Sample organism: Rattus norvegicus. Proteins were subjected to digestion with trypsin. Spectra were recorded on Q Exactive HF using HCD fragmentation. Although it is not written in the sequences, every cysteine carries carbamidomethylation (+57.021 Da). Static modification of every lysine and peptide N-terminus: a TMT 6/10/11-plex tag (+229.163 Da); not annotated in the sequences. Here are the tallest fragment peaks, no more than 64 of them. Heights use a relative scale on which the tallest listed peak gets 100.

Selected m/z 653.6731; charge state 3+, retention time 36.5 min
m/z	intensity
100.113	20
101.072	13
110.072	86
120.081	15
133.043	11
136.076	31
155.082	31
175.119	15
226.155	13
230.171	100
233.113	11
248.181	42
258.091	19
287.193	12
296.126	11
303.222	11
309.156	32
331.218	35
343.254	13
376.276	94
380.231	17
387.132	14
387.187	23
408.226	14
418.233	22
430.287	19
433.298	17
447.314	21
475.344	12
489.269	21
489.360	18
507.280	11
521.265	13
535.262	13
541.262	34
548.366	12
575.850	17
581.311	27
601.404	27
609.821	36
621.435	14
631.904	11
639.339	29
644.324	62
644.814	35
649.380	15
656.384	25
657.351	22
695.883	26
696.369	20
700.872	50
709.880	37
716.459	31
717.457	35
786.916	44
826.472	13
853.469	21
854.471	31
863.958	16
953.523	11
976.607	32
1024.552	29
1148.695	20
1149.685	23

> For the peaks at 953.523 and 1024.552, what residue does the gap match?
Subtraction gives 71.029, which matches the residue mass of alanine (A) (71.037).

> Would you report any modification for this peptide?
Negative.

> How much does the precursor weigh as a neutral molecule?
The expression (m/z − 1.00728) × 3 evaluates to 1957.997 Da.

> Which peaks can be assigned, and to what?
233.113	y2
387.187	y4
541.262	y6
343.254	b1
430.287	b2
656.384	b4
953.523	b7
1024.552	b8
581.311	b9++
609.821	b10++
709.880	b12++
786.916	b14++
863.958	b16++
700.872	b12-H2O++
309.156	internal PGPG
408.226	internal PGPGV
110.072	H immonium
230.171	intact tag

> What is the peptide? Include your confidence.
LSPEPEAAHGSIPGPGVD
Match confidence: 0.99